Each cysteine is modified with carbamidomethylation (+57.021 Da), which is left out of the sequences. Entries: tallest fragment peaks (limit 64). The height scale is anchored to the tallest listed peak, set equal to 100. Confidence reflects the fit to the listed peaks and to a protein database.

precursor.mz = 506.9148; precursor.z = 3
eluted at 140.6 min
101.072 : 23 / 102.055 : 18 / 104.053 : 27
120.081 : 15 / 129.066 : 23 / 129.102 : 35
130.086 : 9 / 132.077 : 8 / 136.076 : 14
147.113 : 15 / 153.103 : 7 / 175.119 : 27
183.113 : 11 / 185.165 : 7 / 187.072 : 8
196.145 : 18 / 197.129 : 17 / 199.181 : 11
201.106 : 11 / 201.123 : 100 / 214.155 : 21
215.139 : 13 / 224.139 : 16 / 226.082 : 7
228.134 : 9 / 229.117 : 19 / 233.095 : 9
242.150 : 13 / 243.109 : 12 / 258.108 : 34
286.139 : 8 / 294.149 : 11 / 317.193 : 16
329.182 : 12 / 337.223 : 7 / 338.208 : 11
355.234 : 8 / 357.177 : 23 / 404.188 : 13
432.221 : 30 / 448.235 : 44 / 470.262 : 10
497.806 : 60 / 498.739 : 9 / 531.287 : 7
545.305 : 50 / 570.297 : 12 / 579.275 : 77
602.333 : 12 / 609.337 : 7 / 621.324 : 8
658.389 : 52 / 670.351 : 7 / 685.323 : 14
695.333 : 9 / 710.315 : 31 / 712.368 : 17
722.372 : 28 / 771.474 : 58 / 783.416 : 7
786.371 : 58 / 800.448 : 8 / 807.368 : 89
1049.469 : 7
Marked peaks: 101.072: a2+, 102.055: immonium E, 104.053: immonium M, 129.066: b2+, 175.119: y1+, 258.108: b3+, 286.139: internal GEV, 317.193: y3+, 329.182: a4+, 357.177: b4+, 404.188: y7++, 448.235: y4+, 470.262: b5+, 579.275: y5+, 695.333: b7-NH3+, 710.315: y6+, 712.368: b7+, 807.368: y7+, 1049.469: y9+
Top candidate: AGEVINQPMMMAAR - 99%
PTMs: none
Theoretical neutral mass: 1517.7153 Da
Intensity explained: 37%
Backbone bonds with an ion: 10 of 13
Taxon: Homo sapiens
Residues the ladder does not order: A1-G2, N6-Q7

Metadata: Sample species: Homo sapiens. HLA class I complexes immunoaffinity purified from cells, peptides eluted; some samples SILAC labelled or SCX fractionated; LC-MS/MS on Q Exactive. The sample: strain: HCC1143; material: cells; extract: HLA class I bound peptides (immunoprecipitation); method: Q Exactive. Method used for fragmentation: HCD.